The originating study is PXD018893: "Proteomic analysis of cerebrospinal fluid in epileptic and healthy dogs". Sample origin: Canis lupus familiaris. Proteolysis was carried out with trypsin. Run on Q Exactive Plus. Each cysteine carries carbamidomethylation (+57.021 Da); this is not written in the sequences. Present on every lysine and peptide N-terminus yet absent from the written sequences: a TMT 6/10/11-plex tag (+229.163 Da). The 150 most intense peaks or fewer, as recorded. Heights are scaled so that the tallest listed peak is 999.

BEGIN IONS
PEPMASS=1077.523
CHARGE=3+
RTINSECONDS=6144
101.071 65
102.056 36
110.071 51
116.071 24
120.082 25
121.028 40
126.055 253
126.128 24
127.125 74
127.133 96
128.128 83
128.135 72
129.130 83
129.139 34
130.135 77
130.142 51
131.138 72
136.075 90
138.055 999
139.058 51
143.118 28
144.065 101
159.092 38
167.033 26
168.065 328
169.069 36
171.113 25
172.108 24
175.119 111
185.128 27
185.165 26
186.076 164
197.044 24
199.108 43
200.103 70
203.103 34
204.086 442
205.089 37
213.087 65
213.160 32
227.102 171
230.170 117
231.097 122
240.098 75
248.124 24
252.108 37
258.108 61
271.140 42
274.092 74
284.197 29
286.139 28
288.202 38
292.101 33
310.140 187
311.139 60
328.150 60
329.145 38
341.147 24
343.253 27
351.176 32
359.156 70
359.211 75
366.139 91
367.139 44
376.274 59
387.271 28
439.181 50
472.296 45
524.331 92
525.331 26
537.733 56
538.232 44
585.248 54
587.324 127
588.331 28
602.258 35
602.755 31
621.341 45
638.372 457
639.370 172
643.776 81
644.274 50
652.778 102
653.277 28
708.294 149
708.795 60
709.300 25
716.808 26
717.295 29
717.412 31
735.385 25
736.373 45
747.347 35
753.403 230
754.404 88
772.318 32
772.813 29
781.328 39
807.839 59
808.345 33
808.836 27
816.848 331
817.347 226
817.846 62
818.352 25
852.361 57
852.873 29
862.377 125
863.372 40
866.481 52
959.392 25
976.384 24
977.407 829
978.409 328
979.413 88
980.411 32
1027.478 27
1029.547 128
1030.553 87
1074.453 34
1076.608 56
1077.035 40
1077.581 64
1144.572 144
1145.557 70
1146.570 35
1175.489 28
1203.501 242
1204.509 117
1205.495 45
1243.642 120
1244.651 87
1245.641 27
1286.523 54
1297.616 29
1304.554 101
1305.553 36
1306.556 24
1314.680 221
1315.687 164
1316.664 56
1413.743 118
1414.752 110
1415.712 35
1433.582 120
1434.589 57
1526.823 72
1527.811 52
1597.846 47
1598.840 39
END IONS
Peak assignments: y1 +R at 175.12; y2 +L at 288.20; y3 +V at 387.27; y4 +H at 524.33; y5 +N at 638.37; y6 +N(+0.98) at 753.40; y7 +I at 866.48; y8 +Y at 1029.55; y9 +D at 1144.57; y10 +V at 1243.64; y11 +A at 1314.68; y12 +V at 1413.74; y13 +L at 1526.82; y14 +A at 1597.85; b1 +E at 359.21; b2 +L at 472.30; b3 +D at 587.32; b4 +C at 747.35; b5 +D at 862.38; b6 +D at 977.41; b7 +P at 1074.45; b8 +E at 1203.50; b9 +T at 1304.55; b10 +E at 1433.58; y5-NH3 at 621.34; y6-NH3 at 736.37; b6-H2O at 959.39; b9-H2O at 1286.52; int(VA-CO) at 143.12; int(VA) at 171.11; int(QA-CO) at 172.11; int(AL) at 185.13; int(LV-CO) at 185.17; int(PE-CO) at 199.11; int(QA) at 200.10; int(ET-CO) at 203.10; int(DP) at 213.09; int(LV) at 213.16; int(PE) at 227.10; int(ET) at 231.10; int(EQ-H2O) at 240.10; int(NH) at 252.11; int(EQ) at 258.11; int(QAA) at 271.14; int(ALV) at 284.20; int(AVD) at 286.14; int(PET-H2O) at 310.14; int(PET) at 328.15; int(EQA) at 329.15; int(TEQ-H2O) at 341.15; int(NHV) at 351.18; int(TEQ) at 359.16; int(PETEQ) at 585.25; Imm-Q at 101.07; Imm-E at 102.06; Imm-H at 110.07; Imm-Y at 136.08; tag ion at 230.17; reporter ion at 126.13; reporter ion at 127.13; reporter ion at 127.13; reporter ion at 128.13; reporter ion at 128.14; reporter ion at 129.13; reporter ion at 129.14; reporter ion at 130.14; reporter ion at 130.14; reporter ion at 131.14; y4 isotope at 525.33; b3 isotope at 588.33; y5 isotope at 639.37; y6 isotope at 754.40; b6 isotope at 978.41; b6 2nd isotope at 979.41; b6 3rd isotope at 980.41; y8 isotope at 1030.55; b8 isotope at 1204.51; y10 isotope at 1244.65; b9 isotope at 1305.55; b9 2nd isotope at 1306.56; y11 isotope at 1315.69; y12 isotope at 1414.75; b10 isotope at 1434.59; y14 isotope at 1598.84
Suggested sequence: ELDCDDPETEQAALVAVDYIN(+0.98)NHVLR selected as M+1, 90%
Chemical formula: C135[13C]4H218N35[15N]O50S; Source protein: Alpha-2-HS-glycoprotein (AHSG, A0A8C0P2U0); Measured neutral mass: 3229.547 Da (M+1 peak)